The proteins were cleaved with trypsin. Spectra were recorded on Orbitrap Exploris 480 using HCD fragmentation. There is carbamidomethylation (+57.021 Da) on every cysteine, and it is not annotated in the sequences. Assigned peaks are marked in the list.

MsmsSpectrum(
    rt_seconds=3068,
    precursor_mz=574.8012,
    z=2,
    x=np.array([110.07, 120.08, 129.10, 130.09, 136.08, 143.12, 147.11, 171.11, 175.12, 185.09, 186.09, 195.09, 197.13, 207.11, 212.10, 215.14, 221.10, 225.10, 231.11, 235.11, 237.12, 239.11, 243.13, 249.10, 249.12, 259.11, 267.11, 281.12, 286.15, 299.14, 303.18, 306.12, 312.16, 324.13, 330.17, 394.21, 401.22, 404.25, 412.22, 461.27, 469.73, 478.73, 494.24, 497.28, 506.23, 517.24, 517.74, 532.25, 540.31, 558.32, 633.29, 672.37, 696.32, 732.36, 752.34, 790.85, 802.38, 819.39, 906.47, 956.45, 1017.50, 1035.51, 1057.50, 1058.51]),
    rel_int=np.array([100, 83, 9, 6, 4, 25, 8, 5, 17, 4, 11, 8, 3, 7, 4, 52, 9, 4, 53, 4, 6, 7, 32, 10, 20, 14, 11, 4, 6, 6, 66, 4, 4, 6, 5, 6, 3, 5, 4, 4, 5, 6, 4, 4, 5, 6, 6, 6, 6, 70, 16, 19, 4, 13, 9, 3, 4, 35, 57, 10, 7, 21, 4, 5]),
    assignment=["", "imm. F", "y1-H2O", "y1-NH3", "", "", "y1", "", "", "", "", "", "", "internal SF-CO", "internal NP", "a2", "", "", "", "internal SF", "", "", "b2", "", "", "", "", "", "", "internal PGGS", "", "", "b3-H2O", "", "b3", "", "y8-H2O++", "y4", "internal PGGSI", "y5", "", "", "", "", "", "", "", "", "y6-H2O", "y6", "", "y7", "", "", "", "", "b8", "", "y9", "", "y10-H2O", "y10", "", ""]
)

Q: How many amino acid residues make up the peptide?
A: 11 residues long.

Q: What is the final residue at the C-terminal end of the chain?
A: Lysine, written K.

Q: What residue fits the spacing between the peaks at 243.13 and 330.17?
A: Difference 87.04, in line with serine (S) (residue mass 87.03).

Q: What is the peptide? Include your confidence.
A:
1. IESFNPGGSIK (confidence 0.99)
Apparently also in the isolation window: EFGIEHGMMTTTHSVTNDQR (4+), giving 175.12 y1, 303.18 y2, 532.25 y4, 633.29 y5, 732.36 y6, 819.39 y7, 956.45 y8, 1057.50 y9